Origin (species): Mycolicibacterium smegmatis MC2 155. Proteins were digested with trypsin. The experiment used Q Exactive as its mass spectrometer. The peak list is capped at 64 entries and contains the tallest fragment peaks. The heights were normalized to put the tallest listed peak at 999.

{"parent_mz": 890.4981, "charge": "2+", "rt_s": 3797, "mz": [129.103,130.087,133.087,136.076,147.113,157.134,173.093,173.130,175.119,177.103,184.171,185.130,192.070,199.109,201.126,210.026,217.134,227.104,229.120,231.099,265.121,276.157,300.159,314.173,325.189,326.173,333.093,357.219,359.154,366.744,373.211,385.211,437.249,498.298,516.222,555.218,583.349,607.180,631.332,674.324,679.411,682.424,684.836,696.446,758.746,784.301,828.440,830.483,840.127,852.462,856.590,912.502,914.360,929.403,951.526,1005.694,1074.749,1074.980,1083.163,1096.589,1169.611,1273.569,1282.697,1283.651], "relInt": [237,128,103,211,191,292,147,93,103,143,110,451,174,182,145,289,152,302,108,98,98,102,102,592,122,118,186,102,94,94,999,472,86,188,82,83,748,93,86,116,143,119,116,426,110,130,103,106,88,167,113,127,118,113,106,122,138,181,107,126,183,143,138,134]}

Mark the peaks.
147.113 (y1 +K) | 276.157 (y2 +E) | 373.211 (y3 +P) | 583.349 (y5 +PL) | 682.424 (y6 +V) | 912.502 (y8 +TE) | 1169.611 (y10 +EQ) | 1282.697 (y11 +L) | 185.130 (b2 +AI) | 314.173 (b3 +E) | 385.211 (b4 +A) | 498.298 (b5 +L) | 129.103 (y1-H2O) | 130.087 (y1-NH3) | 951.526 (b9-H2O) | 157.134 (a2) | 199.109 (internal-PE-CO) | 201.126 (internal-EV-CO) | 227.104 (internal-PE) | 229.120 (internal-EV) | 231.099 (internal-TE) | 326.173 (internal-EVP)

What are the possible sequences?
1. AIEALLEQTEVPLPEK [near certain]

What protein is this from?
Trigger factor (tig, A0R199), residues 286 to 301.

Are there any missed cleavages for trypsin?
None.

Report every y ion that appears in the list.
y1, y2, y3, y5, y6, y8, y10 and y11.

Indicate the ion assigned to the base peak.
m/z 373.211 = y3; the last 3 residues (PEK), charge 1+.